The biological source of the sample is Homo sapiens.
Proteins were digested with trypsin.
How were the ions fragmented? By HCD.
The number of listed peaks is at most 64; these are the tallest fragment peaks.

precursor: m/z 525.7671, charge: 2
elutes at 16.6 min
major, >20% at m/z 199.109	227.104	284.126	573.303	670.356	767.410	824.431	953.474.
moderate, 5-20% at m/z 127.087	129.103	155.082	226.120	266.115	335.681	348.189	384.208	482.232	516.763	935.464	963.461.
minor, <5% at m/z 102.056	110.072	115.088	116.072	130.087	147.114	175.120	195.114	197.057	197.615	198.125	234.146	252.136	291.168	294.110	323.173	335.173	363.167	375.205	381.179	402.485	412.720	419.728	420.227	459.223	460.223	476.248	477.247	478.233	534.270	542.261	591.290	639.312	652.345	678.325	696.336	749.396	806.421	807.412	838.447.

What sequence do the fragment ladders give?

With m/z 525.7671 and charge 2+, the precursor has a neutral mass of 1049.520 Da.

The y series is read from the C-terminus and starts from water plus a proton (19.018):
y1 147.114: +128.096 = K
y2 234.146: +87.032 = S
y3 291.168: +57.022 = G
y4 348.189: +57.021 = G
y5 476.248: +128.059 = Q
y6 573.303: +97.055 = P
y7 670.356: +97.053 = P
y8 767.410: +97.054 = P
y9 824.431: +57.021 = G
y10 953.474: +129.043 = a mass that would fit E
The last y ion falls 97.05 short of MH+, which corresponds to P

Start at 1.007 (a proton) and follow the b series from the N-terminus:
b2 227.104: +226.097 = a mass that would fit E + P
b3 284.126: +57.022 = G
b4 381.179: +97.053 = P
b5 478.233: +97.054 = P

Together the steps give P(129.043 Da)GPPPQGGSK, with each open stretch written as its mass.

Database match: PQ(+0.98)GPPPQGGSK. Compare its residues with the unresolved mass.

129.043: Q(+0.98), 129.043 by calculation
The whole peptide comes to 1049.514 Da, against 1049.520 measured.

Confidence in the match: 0.99
Interpreted peaks: y9 824.431, a2 199.109, y7 670.356, b2 227.104, y8 767.410, y10 953.474, b3 284.126, y6 573.303, y8++ 384.208, y10-H2O 935.464, internal GP 155.082, internal GP-CO 127.087, y4 348.189, parent-H2O++ 516.763, b3-H2O 266.115, internal PQ 226.120, y1-H2O 129.103, y7++ 335.681, y9-H2O 806.421, y1 147.114, b4 381.179, y7-H2O 652.345, internal PPPQG 477.247, internal GPP 252.136, y1-NH3 130.087, y2 234.146, y9++ 412.720, internal PPQ 323.173, y8-H2O 749.396, internal PP 195.114, b5 478.233, internal PPPQ 420.227, y5 476.248, y3 291.168, y9-NH3 807.412, b4-H2O 363.167, b5-H2O 460.223, internal PPPQGG 534.270, y5-NH3 459.223, y8-H2O++ 375.205, internal PQ-CO 198.125